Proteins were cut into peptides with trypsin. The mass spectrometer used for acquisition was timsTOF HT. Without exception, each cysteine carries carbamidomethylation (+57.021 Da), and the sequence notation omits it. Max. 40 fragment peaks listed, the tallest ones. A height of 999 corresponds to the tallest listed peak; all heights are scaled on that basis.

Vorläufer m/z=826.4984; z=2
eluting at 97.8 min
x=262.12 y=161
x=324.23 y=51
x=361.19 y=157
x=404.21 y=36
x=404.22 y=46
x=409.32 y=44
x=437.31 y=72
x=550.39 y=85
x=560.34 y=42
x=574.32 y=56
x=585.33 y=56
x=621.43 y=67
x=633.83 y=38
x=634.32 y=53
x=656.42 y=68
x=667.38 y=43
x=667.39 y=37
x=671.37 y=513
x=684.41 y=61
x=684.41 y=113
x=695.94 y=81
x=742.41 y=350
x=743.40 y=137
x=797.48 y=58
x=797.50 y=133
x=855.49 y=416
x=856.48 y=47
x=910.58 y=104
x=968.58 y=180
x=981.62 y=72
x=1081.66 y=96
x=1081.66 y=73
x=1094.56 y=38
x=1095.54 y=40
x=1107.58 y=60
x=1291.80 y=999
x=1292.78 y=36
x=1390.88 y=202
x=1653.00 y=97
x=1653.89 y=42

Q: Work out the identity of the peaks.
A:
404.21: y3 +QEK
574.32: y5 +GI
671.37: y6 +P
742.41: y7 +A
855.49: y8 +I
968.58: y9 +L
1081.66: y10 +L
1291.80: y12 +PL
1390.88: y13 +V
695.94: y13++
262.12: b2 +FN
361.19: b3 +V
684.41: b6 +PLL
797.50: b7 +L
910.58: b8 +I
981.62: b9 +A
667.38: b6-NH3
324.23: PLL internal
437.31: PLLL internal

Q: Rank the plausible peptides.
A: FNVPLLLIAPGIQEK
Confidence in the match: confident, 99%

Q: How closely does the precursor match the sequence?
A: Calculated m/z: 826.4927; error: +6.9 ppm.

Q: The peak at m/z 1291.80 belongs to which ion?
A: The ion y12 gives the peak at m/z 1291.80; it corresponds to the last 12 residues (PLLLIAPGIQEK), charge 1+.

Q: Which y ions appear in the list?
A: y3, y5, y6, y7, y8, y9, y10, y12 and y13.

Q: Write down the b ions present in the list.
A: b2, b3, b6, b7, b8 and b9.